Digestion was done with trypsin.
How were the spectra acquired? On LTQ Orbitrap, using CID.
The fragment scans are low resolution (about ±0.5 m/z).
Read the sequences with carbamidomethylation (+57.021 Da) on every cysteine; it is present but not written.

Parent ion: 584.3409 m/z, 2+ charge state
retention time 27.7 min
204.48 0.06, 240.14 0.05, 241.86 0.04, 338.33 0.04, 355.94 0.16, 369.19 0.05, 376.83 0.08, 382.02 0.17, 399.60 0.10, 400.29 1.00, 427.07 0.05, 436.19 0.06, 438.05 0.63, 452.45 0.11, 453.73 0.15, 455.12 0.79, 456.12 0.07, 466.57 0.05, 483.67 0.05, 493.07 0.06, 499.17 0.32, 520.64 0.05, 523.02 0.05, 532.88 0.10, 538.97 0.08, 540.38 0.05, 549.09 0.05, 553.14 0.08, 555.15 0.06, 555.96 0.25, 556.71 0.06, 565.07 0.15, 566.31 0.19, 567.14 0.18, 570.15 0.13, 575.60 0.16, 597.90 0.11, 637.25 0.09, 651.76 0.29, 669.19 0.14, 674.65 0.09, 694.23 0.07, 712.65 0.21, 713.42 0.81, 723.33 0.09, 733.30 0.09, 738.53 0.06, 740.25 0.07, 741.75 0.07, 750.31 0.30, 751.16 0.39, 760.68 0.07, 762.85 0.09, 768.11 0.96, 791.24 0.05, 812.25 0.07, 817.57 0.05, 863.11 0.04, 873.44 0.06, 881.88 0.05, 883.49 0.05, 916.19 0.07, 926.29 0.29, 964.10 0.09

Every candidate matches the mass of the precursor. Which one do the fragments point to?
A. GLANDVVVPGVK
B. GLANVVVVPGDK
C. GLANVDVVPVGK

Choice C (GLANVDVVPVGK).

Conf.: 99%
Matched peaks: 241.86 (b3) | 355.94 (b4) | 382.02 (y4-H2O) | 400.29 (y4) | 427.07 (a5) | 438.05 (b5-NH3) | 455.12 (b5) | 456.12 (b5 13C) | 499.17 (y5) | 553.14 (b6-NH3) | 555.96 (y11²⁺) | 570.15 (b6) | 669.19 (b7) | 713.42 (y7) | 740.25 (a8) | 750.31 (b8-H2O) | 751.16 (b8-NH3) | 768.11 (b8) | 812.25 (y8) | 926.29 (y9)